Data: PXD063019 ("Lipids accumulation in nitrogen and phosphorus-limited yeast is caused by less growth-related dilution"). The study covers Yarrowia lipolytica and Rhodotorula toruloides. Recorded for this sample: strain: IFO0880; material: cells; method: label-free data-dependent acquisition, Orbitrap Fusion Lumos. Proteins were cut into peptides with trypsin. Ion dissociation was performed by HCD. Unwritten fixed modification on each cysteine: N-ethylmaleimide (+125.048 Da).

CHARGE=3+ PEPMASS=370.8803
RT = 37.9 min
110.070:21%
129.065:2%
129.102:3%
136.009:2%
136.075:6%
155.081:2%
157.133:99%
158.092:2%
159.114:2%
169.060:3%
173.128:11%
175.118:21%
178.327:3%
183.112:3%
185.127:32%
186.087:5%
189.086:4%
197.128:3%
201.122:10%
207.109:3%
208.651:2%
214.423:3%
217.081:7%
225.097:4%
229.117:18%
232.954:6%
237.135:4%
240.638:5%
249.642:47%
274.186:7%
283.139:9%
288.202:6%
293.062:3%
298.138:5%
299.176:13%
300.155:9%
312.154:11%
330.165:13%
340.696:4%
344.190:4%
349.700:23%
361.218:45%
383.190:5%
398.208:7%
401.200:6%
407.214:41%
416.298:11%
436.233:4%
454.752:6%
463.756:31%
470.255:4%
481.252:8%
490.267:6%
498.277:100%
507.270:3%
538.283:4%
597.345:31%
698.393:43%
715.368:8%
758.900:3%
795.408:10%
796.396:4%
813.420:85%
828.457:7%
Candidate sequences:
1. LALDTVHSVR (confidence 99%)
Chemical formula: C48H83N15O15
Share of listed intensity explained: 87%
Backbone bonds with an ion: 8 of 9
Order not fixed by the main ion series: L1-A2
Ions assigned:
- 498.277: y4
- 157.133: a2
- 813.420: y7
- 249.642: y4++
- 361.218: y3
- 698.393: y6
- 407.214: y7++
- 185.127: b2
- 463.756: y8++
- 597.345: y5
- 349.700: y6++
- 110.070: imm H
- 175.118: y1
- 229.117: int(LD)
- 330.165: int(LDT)
- 299.176: y5++
- 312.154: int(LDT-H2O)
- 173.128: int(TV-CO)
- 795.408: y7-H2O
- 201.122: int(TV)
- 300.155: int(ALD)
- 481.252: y4-NH3
- 398.208: y7-H2O++
- 274.186: y2
- 217.081: int(DT)
- 490.267: y9-H2O++
- 401.200: int(ALDT)
- 454.752: y8-H2O++
- 240.638: y4-H2O++
- 225.097: int(HS)
- 796.396: y7-NH3
- 189.086: int(DT-CO)
- 237.135: int(VH)
- 340.696: y6-H2O++
- 344.190: y3-NH3
- 183.112: int(TV-H2O)
- 158.092: y1-NH3